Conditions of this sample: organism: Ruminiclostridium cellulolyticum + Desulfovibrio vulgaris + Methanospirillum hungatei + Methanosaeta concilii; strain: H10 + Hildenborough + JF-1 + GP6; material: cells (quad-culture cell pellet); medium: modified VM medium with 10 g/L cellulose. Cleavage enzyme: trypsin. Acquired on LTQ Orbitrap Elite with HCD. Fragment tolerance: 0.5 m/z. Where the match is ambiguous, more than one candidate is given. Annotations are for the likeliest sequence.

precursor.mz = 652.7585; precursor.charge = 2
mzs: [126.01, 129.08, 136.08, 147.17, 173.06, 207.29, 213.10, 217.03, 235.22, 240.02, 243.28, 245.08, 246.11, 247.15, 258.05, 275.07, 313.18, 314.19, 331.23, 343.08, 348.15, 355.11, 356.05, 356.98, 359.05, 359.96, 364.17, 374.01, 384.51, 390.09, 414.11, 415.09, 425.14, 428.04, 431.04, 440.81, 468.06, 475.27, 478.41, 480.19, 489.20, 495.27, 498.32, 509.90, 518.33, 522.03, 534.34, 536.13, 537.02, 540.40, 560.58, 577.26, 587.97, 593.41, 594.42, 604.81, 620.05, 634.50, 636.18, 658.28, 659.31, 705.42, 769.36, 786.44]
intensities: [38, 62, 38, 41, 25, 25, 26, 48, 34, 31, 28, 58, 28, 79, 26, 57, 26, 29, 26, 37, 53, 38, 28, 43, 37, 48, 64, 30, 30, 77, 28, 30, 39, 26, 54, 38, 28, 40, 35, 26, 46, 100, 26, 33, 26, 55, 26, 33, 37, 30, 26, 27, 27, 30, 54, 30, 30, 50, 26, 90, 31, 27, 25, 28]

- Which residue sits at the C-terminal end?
  K (lysine).

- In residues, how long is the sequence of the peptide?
  10 residues in total.

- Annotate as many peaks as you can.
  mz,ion
147.17,y1 +K
348.15,y3 +NS
495.27,y4 +M(ox)
658.28,y5 +Y
786.44,y6 +Q
275.07,b2 +(pyro)-QY
390.09,b3 +D
129.08,y1-18
258.05,b2-17
247.15,a2
136.08,Y immonium
659.31,y5+i

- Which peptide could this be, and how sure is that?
    (pyro)-QYDEQYM(ox)NSK [very high]

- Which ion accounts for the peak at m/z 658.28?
  m/z 658.28, ion y5, the last 5 residues (YMNSK), charge 1+.